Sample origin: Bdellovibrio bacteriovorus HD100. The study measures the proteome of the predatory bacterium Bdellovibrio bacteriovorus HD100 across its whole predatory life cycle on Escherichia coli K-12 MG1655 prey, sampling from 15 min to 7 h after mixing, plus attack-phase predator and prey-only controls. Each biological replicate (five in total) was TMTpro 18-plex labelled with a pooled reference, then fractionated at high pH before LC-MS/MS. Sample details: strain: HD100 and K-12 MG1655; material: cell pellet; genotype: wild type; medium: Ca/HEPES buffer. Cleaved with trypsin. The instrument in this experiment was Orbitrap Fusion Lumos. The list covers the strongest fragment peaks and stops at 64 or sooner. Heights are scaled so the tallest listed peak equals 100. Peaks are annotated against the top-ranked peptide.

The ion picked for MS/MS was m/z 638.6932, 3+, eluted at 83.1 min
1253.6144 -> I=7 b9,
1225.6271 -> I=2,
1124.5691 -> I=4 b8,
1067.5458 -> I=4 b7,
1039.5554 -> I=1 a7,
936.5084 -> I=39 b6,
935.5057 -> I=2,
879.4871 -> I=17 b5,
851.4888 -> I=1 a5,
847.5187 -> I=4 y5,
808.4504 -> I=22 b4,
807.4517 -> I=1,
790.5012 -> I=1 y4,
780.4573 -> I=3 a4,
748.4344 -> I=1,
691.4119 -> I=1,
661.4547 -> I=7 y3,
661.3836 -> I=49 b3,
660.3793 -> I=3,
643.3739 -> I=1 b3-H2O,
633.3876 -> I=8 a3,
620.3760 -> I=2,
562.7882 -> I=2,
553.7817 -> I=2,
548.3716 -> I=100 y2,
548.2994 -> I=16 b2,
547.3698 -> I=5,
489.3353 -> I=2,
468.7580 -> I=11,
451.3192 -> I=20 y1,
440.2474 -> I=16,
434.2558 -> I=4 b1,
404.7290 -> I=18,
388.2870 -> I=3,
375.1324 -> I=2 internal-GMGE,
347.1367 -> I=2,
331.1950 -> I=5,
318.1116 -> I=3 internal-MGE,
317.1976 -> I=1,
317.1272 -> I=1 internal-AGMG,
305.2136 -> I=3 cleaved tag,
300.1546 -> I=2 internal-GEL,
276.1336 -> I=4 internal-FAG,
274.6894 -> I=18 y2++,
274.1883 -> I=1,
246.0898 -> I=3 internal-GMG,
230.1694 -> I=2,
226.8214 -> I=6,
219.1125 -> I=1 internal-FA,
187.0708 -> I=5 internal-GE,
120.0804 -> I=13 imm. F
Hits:
- [TMTpro]-ENIFAGMGELPK[TMTpro] (0.99)
Precursor error: +0.0 ppm; Intensity explained: 81%; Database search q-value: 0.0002; From protein: Energy-dependent translational throttle protein EttA (ettA, Q6MNC7); Species: Bdellovibrio bacteriovorus; Precursor neutral mass: 1913.058 Da